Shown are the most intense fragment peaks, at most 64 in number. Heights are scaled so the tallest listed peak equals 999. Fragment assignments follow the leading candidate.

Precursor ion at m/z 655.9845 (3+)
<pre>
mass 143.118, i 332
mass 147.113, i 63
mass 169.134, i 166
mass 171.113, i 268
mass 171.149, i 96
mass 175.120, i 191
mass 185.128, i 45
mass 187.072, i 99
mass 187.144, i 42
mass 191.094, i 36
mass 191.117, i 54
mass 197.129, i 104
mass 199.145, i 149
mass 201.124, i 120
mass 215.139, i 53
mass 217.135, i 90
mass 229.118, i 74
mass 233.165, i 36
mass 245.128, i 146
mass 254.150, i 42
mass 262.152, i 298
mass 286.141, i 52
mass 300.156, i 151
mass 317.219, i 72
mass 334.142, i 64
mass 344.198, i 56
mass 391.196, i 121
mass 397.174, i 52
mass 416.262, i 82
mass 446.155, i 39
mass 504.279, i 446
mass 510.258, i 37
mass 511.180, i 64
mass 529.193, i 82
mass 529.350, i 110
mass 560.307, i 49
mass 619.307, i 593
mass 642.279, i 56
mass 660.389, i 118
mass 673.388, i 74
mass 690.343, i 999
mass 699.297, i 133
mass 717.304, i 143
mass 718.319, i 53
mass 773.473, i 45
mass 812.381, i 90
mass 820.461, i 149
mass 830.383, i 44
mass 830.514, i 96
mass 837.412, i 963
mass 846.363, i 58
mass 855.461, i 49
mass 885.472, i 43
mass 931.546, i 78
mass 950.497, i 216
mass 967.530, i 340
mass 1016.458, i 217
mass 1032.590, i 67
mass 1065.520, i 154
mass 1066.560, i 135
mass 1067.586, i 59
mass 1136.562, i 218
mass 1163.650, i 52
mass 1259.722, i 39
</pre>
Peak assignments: [(690.343, "y6"), (837.412, "y7"), (619.307, "y5"), (504.279, "y4"), (143.118, "a2"), (262.152, "y2"), (171.113, "b2"), (1136.562, "y10"), (1016.458, "b11"), (950.497, "y8"), (175.120, "y1"), (1065.520, "y9"), (300.156, "b3"), (245.128, "y2-NH3"), (717.304, "b8"), (699.297, "b8-H2O"), (391.196, "y3"), (201.124, "internal VE-CO"), (197.129, "internal TL-H2O"), (187.072, "internal EG"), (812.381, "b9-H2O"), (229.118, "internal VE"), (334.142, "internal FAD"), (215.139, "internal TL"), (286.141, "internal VEG"), (185.128, "internal LA"), (187.144, "internal TL-CO")]
Interpretation: AVEGSGDTLADLFADLESR (99%)
PTMs: none | Formula: C83H132N22O33 | Theoretical neutral mass: 1964.9327 Da | Share of listed intensity explained: 68% | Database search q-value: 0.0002 | Measured neutral mass: 1964.932 Da

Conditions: The sample originates from Streptomyces rimosus subsp. rimosus. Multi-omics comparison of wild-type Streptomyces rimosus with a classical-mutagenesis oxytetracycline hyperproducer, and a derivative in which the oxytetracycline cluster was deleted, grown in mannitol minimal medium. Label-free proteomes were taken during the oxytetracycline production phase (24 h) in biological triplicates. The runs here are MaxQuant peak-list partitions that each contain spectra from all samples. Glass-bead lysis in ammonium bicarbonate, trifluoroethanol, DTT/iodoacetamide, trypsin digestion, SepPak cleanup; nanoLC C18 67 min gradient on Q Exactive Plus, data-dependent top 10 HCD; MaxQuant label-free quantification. The sample was digested using trypsin. Multiply charged fragments may be listed at their singly charged m/z, since the data were charge-deconvoluted.